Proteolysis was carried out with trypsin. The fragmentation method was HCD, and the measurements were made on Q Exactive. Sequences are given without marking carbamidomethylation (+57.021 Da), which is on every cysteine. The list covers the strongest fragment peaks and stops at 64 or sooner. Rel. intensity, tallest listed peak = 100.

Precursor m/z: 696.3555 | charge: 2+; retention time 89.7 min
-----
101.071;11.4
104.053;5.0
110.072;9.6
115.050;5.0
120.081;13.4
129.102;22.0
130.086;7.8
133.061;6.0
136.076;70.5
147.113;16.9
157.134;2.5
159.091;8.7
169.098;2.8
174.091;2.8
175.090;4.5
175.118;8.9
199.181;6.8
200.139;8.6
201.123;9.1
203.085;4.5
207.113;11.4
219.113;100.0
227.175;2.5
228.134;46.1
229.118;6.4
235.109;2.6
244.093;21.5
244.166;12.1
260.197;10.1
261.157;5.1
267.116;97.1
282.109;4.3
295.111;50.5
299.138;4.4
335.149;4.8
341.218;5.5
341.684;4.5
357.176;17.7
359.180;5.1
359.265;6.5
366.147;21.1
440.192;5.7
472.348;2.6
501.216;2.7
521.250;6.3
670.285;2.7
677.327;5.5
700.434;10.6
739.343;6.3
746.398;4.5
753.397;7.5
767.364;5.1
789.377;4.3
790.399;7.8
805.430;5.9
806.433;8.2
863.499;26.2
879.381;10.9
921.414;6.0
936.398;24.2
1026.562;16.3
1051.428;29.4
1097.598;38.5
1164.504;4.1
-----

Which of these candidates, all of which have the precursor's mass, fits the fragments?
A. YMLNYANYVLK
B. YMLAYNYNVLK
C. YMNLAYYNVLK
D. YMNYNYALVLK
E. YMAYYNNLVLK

E; YMAYYNNLVLK. Count the b and y ions that match: 5 for A, 5 for B, 5 for C, 6 for D and 10 for E.

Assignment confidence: 0.99
Peak labels: a2 = 267.116, immonium Y = 136.076, b2 = 295.111, internal-NL = 228.134, y9 = 1097.598, y7 = 863.499, y1-H2O = 129.102, b3 = 366.147, y1 = 147.113, y8 = 1026.562, internal-AY-CO = 207.113, y6 = 700.434, y2 = 260.197, internal-NL-CO = 200.139, y1-NH3 = 130.086, y3 = 359.265, immonium M = 104.053, internal-MA = 203.085, internal-MA-CO = 175.090, y4 = 472.348, internal-AY = 235.109